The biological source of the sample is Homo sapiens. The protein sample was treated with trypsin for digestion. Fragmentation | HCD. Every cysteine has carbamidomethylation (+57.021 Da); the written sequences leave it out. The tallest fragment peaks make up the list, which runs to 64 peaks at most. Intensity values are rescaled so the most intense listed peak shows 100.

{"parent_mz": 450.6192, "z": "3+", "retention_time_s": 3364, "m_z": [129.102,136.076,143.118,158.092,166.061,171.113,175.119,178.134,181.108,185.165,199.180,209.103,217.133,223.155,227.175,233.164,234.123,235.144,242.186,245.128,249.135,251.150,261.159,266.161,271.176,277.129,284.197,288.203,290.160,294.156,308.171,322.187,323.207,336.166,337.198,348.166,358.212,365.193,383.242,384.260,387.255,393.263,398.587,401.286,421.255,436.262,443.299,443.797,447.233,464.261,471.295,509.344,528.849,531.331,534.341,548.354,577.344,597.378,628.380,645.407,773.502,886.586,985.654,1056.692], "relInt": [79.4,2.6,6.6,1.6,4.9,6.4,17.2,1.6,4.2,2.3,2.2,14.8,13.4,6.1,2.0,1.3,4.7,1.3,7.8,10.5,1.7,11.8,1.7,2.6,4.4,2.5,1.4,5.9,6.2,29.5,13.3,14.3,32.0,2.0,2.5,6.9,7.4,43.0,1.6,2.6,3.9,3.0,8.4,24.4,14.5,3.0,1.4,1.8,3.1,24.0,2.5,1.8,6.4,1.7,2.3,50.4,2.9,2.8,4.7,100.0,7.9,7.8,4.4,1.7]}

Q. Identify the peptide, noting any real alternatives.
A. (+43.01)-LHAVLKPFLLR [99%]

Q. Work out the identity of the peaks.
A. 175.119 = y1; 288.203 = y2; 401.286 = y3; 548.354 = y4; 645.407 = y5; 323.207 = y5^2+; 773.502 = y6; 387.255 = y6^2+; 886.586 = y7; 443.797 = y7^2+; 985.654 = y8; 1056.692 = y9; 528.849 = y9^2+; 597.378 = y10^2+; 398.587 = y10^3+; 294.156 = b2; 365.193 = b3; 464.261 = b4; 577.344 = b5; 158.092 = y1-NH3; 271.176 = y2-NH3; 384.260 = y3-NH3; 531.331 = y4-NH3; 628.380 = y5-NH3; 129.102 = a1; 266.161 = a2; 337.198 = a3; 143.118 = internal-AV-CO; 171.113 = internal-AV; 181.108 = internal-HA-CO; 199.180 = internal-LL-CO; 209.103 = internal-HA; 217.133 = internal-PF-CO; 227.175 = internal-LL; 233.164 = internal-FL-CO; 242.186 = internal-LK; 245.128 = internal-PF; 261.159 = internal-FL; 284.197 = internal-AVL; 308.171 = internal-HAV; 358.212 = internal-PFL; 421.255 = internal-HAVL; 471.295 = internal-PFLL